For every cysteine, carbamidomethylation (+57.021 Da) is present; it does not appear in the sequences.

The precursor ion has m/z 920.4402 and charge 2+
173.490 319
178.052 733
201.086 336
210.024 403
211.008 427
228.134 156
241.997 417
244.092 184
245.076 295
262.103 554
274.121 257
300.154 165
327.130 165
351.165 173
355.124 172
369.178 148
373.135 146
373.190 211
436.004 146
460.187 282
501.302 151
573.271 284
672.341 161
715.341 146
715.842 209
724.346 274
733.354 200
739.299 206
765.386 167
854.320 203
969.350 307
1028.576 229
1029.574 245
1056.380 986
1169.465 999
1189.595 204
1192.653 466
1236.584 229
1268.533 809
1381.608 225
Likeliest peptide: EENVGLHQTLDQTLNE, 85%
Calculated mass: 1838.8646 Da; Bond coverage: 4 of 15; Organism: Mus musculus; Measured neutral mass: 1838.866 Da
Peak assignments: 262.103 y2 +NE; 373.135 b3 +EEN; 1236.584 b11; 733.354 b13^2 +QT; 244.092 y2-H2O; 245.076 y2-NH3; 355.124 b3-H2O; 724.346 b13-H2O^2

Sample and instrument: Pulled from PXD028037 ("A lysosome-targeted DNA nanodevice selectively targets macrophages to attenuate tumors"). The sample analysed here came from Mus musculus. Proteins were cut into peptides with trypsin. How were the spectra acquired? On Orbitrap Fusion Lumos, using HCD.